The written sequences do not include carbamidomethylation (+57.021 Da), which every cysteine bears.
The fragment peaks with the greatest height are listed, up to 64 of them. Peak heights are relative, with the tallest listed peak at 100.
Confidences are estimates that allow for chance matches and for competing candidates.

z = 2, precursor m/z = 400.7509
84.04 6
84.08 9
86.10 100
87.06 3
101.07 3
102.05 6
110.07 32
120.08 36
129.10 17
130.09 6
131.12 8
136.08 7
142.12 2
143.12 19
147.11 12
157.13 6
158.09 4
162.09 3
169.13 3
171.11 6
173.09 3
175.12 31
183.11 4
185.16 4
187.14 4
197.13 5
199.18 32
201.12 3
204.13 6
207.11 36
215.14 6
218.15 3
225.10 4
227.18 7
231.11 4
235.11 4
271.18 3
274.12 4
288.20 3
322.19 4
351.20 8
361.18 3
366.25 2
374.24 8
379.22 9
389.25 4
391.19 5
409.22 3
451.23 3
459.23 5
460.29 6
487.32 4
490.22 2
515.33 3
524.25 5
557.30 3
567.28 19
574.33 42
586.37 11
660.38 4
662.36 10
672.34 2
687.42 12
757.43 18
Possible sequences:
1. LINATLR: 0.50
2. ILNATLR: 0.50
Measured neutral mass: 799.487 Da
Fragment matches, taking the likeliest candidate: 175.12: y1, 288.20: y2, 389.25: y3, 460.29: y4, 574.33: y5, 687.42: y6, 227.18: b2, 158.09: y1-NH3, 271.18: y2-NH3, 557.30: y5-NH3, 199.18: a2, 86.10: imm. L/I, 87.06: imm. N

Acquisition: The sample was taken from Cricetulus griseus. Recorded for this sample: strain: CHO-K1 (monoclonal antibody producing); material: cells; medium: SFM-II; treatment: 37 °C (no shift). Protease used: trypsin. Instrument and fragmentation method: Orbitrap Eclipse, HCD.